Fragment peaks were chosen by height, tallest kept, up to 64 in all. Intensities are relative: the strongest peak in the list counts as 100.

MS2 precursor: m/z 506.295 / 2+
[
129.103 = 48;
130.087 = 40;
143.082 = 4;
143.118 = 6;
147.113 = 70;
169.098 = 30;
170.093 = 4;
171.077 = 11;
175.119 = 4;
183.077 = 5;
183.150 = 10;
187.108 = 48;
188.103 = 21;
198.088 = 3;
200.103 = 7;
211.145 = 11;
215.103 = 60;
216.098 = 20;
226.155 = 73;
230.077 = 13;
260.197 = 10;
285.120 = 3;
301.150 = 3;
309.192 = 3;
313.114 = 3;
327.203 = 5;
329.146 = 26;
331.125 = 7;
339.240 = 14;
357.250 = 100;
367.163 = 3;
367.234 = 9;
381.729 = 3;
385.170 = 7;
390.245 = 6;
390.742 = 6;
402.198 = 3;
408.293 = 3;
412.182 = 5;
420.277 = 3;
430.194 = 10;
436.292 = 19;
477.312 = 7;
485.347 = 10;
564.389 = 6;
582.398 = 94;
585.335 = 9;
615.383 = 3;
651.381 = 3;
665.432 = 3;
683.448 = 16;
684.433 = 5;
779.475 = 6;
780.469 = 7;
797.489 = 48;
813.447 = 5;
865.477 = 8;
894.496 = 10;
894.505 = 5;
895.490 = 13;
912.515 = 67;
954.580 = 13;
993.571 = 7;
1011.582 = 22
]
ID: VDNTPKPLK
Probability correct: 99%
Monoisotopic mass: 1010.5760 Da
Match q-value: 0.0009
Species: Bacillus subtilis
Identified fragments: y1-H2O = 129.103; y1-NH3 = 130.087; y1 = 147.113; PL-CO internal = 183.150; a2 = 187.108; NT-CO internal = 188.103; NT-H2O internal = 198.088; PL internal = 211.145; b2 = 215.103; NT internal = 216.098; PK internal = 226.155; DN internal = 230.077; y2 = 260.197; a3 = 301.150; TPK-H2O internal = 309.192; DNT-H2O internal = 313.114; TPK internal = 327.203; b3 = 329.146; DNT internal = 331.125; y3-H2O = 339.240; y3 = 357.250; y7-H2O^2 = 390.245; a4 = 402.198; b4-H2O = 412.182; b4 = 430.194; PKPL internal = 436.292; y4 = 485.347; y5 = 582.398; y6-H2O = 665.432; y6 = 683.448; y7-H2O = 779.475; y7-NH3 = 780.469; y7 = 797.489; b8 = 865.477; y8-H2O = 894.505; y8-NH3 = 895.490; y8 = 912.515; prec = 1011.582

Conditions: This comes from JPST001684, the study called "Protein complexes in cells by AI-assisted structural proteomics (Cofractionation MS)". The origin of the sample is Bacillus subtilis subsp. subtilis str. 168. Sample details: strain: 168. Enzyme: trypsin. Acquisition was done on Q Exactive.